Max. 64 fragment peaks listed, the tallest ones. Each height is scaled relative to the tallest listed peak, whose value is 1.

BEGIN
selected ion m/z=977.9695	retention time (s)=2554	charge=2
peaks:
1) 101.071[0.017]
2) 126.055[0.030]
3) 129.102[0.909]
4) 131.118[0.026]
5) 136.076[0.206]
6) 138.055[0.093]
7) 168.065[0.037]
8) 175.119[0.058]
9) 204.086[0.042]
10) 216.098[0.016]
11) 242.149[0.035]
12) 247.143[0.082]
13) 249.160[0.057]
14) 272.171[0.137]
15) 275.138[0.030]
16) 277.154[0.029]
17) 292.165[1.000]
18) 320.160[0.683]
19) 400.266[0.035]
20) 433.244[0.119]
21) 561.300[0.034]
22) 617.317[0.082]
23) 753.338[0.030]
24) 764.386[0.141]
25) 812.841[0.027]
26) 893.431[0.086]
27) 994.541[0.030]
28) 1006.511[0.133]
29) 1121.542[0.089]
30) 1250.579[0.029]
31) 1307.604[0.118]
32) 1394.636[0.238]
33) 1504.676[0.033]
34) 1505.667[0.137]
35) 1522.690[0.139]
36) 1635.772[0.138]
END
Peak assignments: {"175.119": "y1", "272.171": "y2", "400.266": "y3", "617.317": "y5", "764.386": "y6", "893.431": "y7", "1006.511": "y8", "1121.542": "y9", "1250.579": "y10", "1307.604": "y11", "1394.636": "y12", "1522.690": "y13", "1635.772": "y14", "320.160": "b2", "433.244": "b3", "561.300": "b4", "1504.676": "y13-H2O", "1505.667": "y13-NH3", "753.338": "y13-NH3 2+", "129.102": "a1", "292.165": "a2", "216.098": "internal QS", "242.149": "internal IQ", "249.160": "internal YI-CO", "277.154": "internal YI", "101.071": "immonium Q", "136.076": "immonium Y"}
ID: [Carbamidomethyl]-VYIQSGEDIEFGC[Carbamidomethyl]KPR [0.70]
Precursor neutral mass: 1953.924 Da

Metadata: Species of origin: Mus musculus. Experimental condition: strain: CD1; material: plasma; extract: heparin-bound fraction; health: normal pancreas. Digestion protease: trypsin. MS used: Q Exactive.